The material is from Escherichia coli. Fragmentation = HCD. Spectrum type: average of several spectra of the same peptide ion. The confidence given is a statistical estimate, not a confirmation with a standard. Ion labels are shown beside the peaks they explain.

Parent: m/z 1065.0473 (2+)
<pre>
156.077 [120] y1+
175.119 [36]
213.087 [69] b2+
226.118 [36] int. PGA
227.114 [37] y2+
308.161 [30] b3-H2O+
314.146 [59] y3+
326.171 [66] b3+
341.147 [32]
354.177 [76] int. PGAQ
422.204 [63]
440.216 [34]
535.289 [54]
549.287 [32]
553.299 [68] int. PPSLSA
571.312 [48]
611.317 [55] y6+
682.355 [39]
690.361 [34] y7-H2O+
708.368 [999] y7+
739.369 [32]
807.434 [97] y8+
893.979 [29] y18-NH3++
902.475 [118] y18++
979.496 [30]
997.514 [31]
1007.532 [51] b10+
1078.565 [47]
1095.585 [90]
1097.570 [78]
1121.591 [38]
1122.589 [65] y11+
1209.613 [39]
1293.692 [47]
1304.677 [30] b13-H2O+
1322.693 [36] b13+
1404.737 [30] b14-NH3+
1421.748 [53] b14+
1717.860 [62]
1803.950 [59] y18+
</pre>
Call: DPLPGAQQTVN[Deamidated]TVVPPSLSAH
Confidence: 0.90
Close rivals: none in contention
Formula: C93H149N25O32
Calculated monoisotopic mass: 2128.0800 Da
Intensity explained: 73%
Cleavages seen: 9 of 20
Protein's organism: Escherichia coli
Order not fixed by the main ion series: D1-P2, P4-V10, N11-V13, P16-L18